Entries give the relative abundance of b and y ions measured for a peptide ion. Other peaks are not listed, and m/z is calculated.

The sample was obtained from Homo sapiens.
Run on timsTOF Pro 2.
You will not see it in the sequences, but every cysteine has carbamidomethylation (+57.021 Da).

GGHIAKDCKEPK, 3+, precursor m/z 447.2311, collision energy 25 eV
244.17  274 = y2
331.17  626 = y5 2+
365.19  241 = b4
436.23  121 = b5
452.73  505 = y7 2+
484.24  340 = b9 2+
488.25  999 = y8 2+
544.79  626 = y9 2+
548.76  461 = b10 2+
661.33  395 = y5
776.36  121 = y6

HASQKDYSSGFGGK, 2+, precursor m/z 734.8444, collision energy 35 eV
261.16  320 = y3
296.14  786 = b3
408.22  301 = y4
424.19  534 = b4
465.25  223 = y5
552.28  999 = y6
552.29  495 = b5
639.31  611 = y7
667.32  495 = b6
802.37  679 = y8
830.38  340 = b7
917.40  107 = y9
917.41  213 = b8
1045.49  233 = y10
1173.55  242 = y11
1208.53  427 = b11
1260.59  640 = y12
1331.62  611 = y13

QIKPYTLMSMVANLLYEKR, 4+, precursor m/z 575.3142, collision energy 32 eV
432.26  423 = y3
595.32  903 = y4
708.40  557 = y5
821.49  192 = y6
935.53  519 = y7
1006.57  999 = y8

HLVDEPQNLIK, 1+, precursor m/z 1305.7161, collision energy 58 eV
594.29  441 = b5
615.38  256 = y5
712.44  999 = y6
819.40  267 = b7
841.48  116 = y7
933.44  267 = b8
1046.53  825 = b9
1055.57  859 = y9
1159.61  372 = b10

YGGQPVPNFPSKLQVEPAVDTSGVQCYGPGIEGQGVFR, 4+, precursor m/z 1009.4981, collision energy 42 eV
322.19  243 = y2
406.17  315 = b4
421.26  99 = y3
453.25  684 = y8 2+
478.28  216 = y4
530.28  945 = y10 2+
558.79  999 = y11 2+
602.29  486 = b6
606.34  90 = y5
640.33  630 = y12 2+
663.36  306 = y6
720.34  333 = y13 2+
784.37  702 = y14 2+
792.40  711 = y7
806.93  207 = b15 2+
813.39  342 = b8
862.41  90 = y16 2+
905.48  189 = y8
905.93  495 = y17 2+
955.49  486 = b18 2+
960.46  261 = b9
962.51  774 = y9
1005.03  711 = b19 2+
1059.56  630 = y10
1062.54  90 = b20 2+
1113.07  126 = b21 2+
1116.58  909 = y11
1185.09  567 = b23 2+
1234.63  198 = b24 2+
1279.64  360 = y12
1378.67  306 = b26 2+
1439.67  108 = y13
1460.20  333 = b27 2+
1488.71  99 = b28 2+
1489.74  432 = y28 2+
1567.73  261 = y14
1612.85  207 = b15

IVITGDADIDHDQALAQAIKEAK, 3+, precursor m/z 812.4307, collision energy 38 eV
326.24  85 = b3
347.19  376 = y3
427.29  427 = b4
475.29  205 = y4
588.37  222 = y5
659.41  384 = y6
711.89  120 = y13 2+
787.47  94 = y7
825.94  171 = y15 2+
883.46  837 = y16 2+
971.59  256 = y9
1005.00  999 = y19 2+
1055.52  504 = y20 2+
1112.07  922 = y21 2+
1170.68  478 = y11
1285.71  128 = y12
1422.77  290 = y13
1537.80  94 = y14
1648.82  452 = b16

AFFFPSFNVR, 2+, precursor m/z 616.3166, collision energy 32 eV
366.18  999 = b3
535.30  397 = y4
622.33  897 = y5
719.38  679 = y6
866.45  538 = y7
1013.52  461 = y8

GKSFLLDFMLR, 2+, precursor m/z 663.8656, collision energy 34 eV
273.16  248 = b3
419.24  158 = y3
420.22  200 = b4
533.31  338 = b5
566.31  999 = y4
681.34  400 = y5
794.42  427 = y6
907.51  324 = y7
908.49  90 = b8
1054.58  310 = y8
1141.61  455 = y9

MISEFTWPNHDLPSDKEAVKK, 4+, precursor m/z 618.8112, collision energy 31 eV
245.13  619 = b2
275.21  703 = y2
374.28  999 = y3
409.24  577 = y7 2+
445.31  380 = y4
452.76  957 = y8 2+
461.21  464 = b4
501.28  591 = y9 2+
574.36  380 = y5
608.27  155 = b5
679.80  394 = b11 2+
683.87  169 = y12 2+
702.45  141 = y6
789.42  943 = y14 2+
817.48  141 = y7
882.46  746 = y15 2+
932.98  619 = y16 2+
1001.56  155 = y9
1006.52  155 = y17 2+
1071.04  619 = y18 2+
1114.65  394 = y10

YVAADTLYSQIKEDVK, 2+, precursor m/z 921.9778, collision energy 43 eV
246.18  814 = y2
263.14  585 = b2
334.18  385 = b3
361.21  342 = y3
490.25  585 = y4
520.24  557 = b5
618.35  485 = y5
621.29  614 = b6
731.43  714 = y6
734.37  143 = b7
859.49  371 = y7
897.44  328 = b8
946.52  599 = y8
1109.58  300 = y9
1222.67  999 = y10
1225.61  143 = b11
1323.72  628 = y11
1438.74  442 = y12
1482.75  314 = b13
1509.78  771 = y13
1580.82  913 = y14
1597.77  628 = b14

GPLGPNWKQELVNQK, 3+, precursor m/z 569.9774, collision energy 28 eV
275.17  473 = y2
389.21  568 = y3
488.28  368 = y4
493.79  463 = y8 2+
536.28  494 = b6
601.37  368 = y5
643.85  683 = y10 2+
660.36  315 = b12 2+
692.37  999 = y11 2+
720.88  505 = y12 2+
722.36  273 = b7
730.41  105 = y6
858.47  116 = y7
986.56  126 = y8
1220.64  116 = b11

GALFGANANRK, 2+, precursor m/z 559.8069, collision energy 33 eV
242.15  329 = b3
303.21  248 = y2
417.26  421 = y3
488.29  133 = y4
517.28  144 = b6
602.34  670 = y5
673.37  300 = y6
730.40  999 = y7
877.46  473 = y8
972.50  121 = b10
990.55  121 = y9

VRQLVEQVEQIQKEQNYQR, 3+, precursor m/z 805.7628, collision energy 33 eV
483.24  812 = y7 2+
541.30  999 = b9 2+
580.28  562 = y4
725.43  421 = b6
837.38  187 = y6
952.56  156 = b8
965.48  375 = y7
1093.54  156 = y8
1121.08  156 = b18 2+

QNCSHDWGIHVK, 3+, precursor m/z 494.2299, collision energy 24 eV
383.24  247 = y3
496.26  999 = y8 2+
539.78  285 = y9 2+
553.35  571 = y5
619.79  485 = y10 2+
676.81  447 = y11 2+
739.42  342 = y6
854.45  124 = y7
1078.54  228 = y9